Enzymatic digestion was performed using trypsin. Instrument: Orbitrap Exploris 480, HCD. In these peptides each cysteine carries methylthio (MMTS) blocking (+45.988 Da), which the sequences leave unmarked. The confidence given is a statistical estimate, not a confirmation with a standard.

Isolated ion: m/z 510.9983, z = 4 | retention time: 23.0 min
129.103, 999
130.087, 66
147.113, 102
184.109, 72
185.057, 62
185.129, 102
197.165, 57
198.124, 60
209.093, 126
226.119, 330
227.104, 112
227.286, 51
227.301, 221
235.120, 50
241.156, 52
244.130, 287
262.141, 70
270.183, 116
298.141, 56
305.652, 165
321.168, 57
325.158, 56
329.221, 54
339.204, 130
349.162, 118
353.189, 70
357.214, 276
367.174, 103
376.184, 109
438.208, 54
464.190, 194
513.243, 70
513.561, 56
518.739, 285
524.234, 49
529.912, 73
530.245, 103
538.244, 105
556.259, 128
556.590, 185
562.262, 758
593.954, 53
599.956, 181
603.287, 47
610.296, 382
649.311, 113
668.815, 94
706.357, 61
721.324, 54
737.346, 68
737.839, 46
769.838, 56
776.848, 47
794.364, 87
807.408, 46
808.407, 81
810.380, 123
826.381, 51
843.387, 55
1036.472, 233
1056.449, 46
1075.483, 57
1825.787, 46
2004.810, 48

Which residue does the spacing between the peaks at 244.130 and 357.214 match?
Delta = 113.084; match: leucine or isoleucine (L/I) (residue mass 113.084).

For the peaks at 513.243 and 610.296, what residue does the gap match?
Measured gap 97.053 versus residue mass 97.053: a match to proline (P).

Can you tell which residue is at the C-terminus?
K, that is, lysine.

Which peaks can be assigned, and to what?
- y1, 147.113
- y2, 262.141
- y3, 376.184
- y4, 513.243
- y5, 610.296
- y5++, 305.652
- y7, 810.380
- y9, 1036.472
- y9++, 518.739
- y12++, 668.815
- y13++, 737.346
- y15++, 794.364
- y15+++, 529.912
- y16+++, 562.262
- y17+++, 599.956
- b2, 244.130
- b3, 357.214
- b7++, 353.189
- b17+++, 593.954
- y1-H2O, 129.103
- y1-NH3, 130.087
- y6-H2O, 721.324
- b2-H2O, 226.119
- b2-NH3, 227.104
- b3-H2O, 339.204
- a3, 329.221
- int PH, 235.120
- int PEA, 298.141
- int PHN, 349.162
- int HN[Deamidated]GK, 438.208
- int PHND, 464.190
- int PEAEP, 524.234
- y15+++ iso1, 530.245

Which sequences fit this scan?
{"DKLPGGHN[Deamidated]GKPEAEPHNDK": "95%"}

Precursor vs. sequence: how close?
Error -1.0 ppm vs. calculated m/z 510.9988.